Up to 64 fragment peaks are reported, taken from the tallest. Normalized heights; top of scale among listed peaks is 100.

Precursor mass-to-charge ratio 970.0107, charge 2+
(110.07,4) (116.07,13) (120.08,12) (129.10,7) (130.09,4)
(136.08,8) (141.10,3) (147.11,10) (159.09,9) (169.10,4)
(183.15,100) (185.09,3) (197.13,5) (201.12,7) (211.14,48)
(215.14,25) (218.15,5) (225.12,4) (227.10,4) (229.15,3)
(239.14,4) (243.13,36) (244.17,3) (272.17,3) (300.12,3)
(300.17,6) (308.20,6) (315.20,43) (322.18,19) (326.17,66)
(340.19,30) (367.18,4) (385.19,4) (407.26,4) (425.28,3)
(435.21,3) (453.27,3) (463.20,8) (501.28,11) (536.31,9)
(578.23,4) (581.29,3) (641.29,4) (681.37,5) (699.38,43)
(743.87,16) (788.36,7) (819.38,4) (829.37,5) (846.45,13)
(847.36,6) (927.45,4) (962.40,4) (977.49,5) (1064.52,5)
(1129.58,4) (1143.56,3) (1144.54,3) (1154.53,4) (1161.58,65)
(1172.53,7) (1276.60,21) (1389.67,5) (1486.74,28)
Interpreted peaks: 147.11 [y1 +K], 218.15 [y2 +A], 315.20 [y3 +P], 501.28 [y4 +W], 699.38 [y6 +PT], 846.45 [y7 +F], 977.49 [y8 +M], 1064.52 [y9 +S], 1161.58 [y10 +P], 581.29 [y10^2], 1276.60 [y11 +D], 1486.74 [y13 +PI], 743.87 [y13^2], 243.13 [b2 +EL], 340.19 [b3 +P], 453.27 [b4 +L], 129.10 [y1-18], 130.09 [y1-17], 201.12 [y2-17], 681.37 [y6-18], 1143.56 [y10-18], 225.12 [b2-18], 322.18 [b3-18], 215.14 [a2], 425.28 [a4], 141.10 [internal PA-28], 169.10 [internal PA], 183.15 [internal LP-28], 185.09 [internal PS], 211.14 [internal LP], 300.12 [internal DPS], 308.20 [internal PLP], 326.17 [internal PID], 367.18 [internal PTW-18], 385.19 [internal PTW], 463.20 [internal PSMF], 536.31 [internal PLPID], 641.29 [internal PIDPSM], 120.08 [imm F], 159.09 [imm W]
Sequence: ELPLPIDPSMFPTWPAK, probability 90%
Modified residues: none | Elemental formula: C93H139N19O24S | Precursor mass error: +5.5 ppm | Explained intensity: 85% | Bond coverage: 13 of 16 | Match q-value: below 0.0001 | Species: Drosophila melanogaster | Observed mass: 1938.007 Da | Residues whose order the peaks leave open: E1-L2, P5-I6, P12-T13

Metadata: The sample derives from Drosophila melanogaster. Digestion was done with trypsin. Fragmentation was carried out by HCD, with Q Exactive as the instrument.